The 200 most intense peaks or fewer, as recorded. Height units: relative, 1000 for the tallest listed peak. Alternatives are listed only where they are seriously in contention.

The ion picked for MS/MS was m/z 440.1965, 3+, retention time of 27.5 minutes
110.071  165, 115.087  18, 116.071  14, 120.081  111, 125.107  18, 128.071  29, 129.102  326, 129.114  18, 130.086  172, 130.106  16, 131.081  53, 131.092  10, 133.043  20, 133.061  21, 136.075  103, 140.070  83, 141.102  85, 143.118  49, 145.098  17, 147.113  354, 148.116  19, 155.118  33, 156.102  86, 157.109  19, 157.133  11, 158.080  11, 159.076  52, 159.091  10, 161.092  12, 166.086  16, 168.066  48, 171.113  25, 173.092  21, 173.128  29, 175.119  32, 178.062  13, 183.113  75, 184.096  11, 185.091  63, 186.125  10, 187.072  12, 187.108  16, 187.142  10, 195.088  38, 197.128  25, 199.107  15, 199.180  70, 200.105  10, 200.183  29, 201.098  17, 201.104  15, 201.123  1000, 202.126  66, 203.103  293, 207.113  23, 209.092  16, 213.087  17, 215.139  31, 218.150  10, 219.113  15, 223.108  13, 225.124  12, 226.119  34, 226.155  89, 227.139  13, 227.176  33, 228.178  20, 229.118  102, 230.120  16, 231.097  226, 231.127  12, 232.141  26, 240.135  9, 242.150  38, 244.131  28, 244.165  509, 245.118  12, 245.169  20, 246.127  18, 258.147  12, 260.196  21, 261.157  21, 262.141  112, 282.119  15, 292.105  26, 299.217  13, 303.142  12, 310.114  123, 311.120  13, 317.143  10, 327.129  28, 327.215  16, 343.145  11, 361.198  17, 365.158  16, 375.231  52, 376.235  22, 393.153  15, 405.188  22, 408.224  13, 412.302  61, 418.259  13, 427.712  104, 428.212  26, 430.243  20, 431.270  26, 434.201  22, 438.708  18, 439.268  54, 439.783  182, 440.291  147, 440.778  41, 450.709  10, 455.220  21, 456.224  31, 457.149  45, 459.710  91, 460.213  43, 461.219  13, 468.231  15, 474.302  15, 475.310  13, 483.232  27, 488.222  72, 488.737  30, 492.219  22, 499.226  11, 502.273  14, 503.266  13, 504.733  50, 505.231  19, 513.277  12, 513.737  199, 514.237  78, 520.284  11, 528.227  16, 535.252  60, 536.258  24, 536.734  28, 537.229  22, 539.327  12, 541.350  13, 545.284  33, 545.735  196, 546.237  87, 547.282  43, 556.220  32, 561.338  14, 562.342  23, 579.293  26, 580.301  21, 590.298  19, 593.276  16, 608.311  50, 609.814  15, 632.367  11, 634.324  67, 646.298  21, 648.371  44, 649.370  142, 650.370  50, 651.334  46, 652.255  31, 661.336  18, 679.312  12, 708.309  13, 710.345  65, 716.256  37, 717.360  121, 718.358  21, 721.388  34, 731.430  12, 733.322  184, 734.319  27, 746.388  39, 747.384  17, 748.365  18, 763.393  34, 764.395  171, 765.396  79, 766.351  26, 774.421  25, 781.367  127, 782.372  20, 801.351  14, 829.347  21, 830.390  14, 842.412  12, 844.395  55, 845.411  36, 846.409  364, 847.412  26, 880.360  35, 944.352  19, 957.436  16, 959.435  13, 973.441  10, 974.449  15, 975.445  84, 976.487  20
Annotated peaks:
- 110.071: immonium H
- 129.102: y1-H2O
- 130.086: y1-NH3
- 130.106: y1-H2O iso1
- 133.043: immonium C(cam)
- 147.113: y1
- 148.116: y1 iso1
- 201.123: a2
- 202.126: a2 iso1
- 229.118: b2
- 230.120: b2 iso1
- 244.131: y2-H2O
- 262.141: y2
- 310.114: int(DGH)
- 311.120: int(DGH) iso1
- 427.712: y7-CH4SO^2
- 428.212: y7-CH4SO^2 iso1
- 434.201: parent-H2O^3
- 450.709: y7-H2O^2
- 456.224: y8-CH4SO^2
- 457.149: int(DGHM(ox))
- 459.710: y7^2
- 460.213: y7^2 iso1
- 488.222: y8^2
- 513.737: y9-CH4SO^2
- 514.237: y9-CH4SO^2 iso1
- 535.252: y4
- 536.258: y4 iso1
- 536.734: y9-H2O^2
- 545.735: y9^2
- 546.237: y9^2 iso1
- 593.276: y10-H2O^2
- 634.324: y5
- 717.360: y6-CH4SO
- 718.358: y6-CH4SO iso1
- 781.367: y6
- 782.372: y6 iso1
- 880.360: b8-CH4SO
- 944.352: b8
- 957.436: y8-H2O
- 975.445: y8
Proposed sequence: DIDGHM(ox)VC(cam)LDK
Estimated probability: 99%
Not ruled out: -
Modifications: oxidation on M6 and carbamidomethylation on C8; Formula: C53H87N15O20S2; Calculated mass: 1317.5693 Da; Mass error: -1.3 ppm; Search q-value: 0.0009; Source protein: Phospholipid hydroperoxide glutathione peroxidase GPX4 (Gpx4, O70325); Location: 48-58; Order not fixed by the main ion series: D1-I2
Looks chimeric with: IDSSVLSR [z=2] - y1 175.119, y3 375.231, y4 474.302, y5 561.338, y6 648.371, y7 763.393

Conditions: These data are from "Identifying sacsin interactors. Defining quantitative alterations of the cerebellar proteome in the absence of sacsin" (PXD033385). The study's record names Homo sapiens and Mus musculus. Recorded for this sample: strain: C57BL/6; material: cerebellum; genotype: Sacs knockout; extract: whole tissue lysate (8 M urea); method: Orbitrap Exploris 480. The proteins had been digested by trypsin. Spectra were acquired by HCD fragmentation.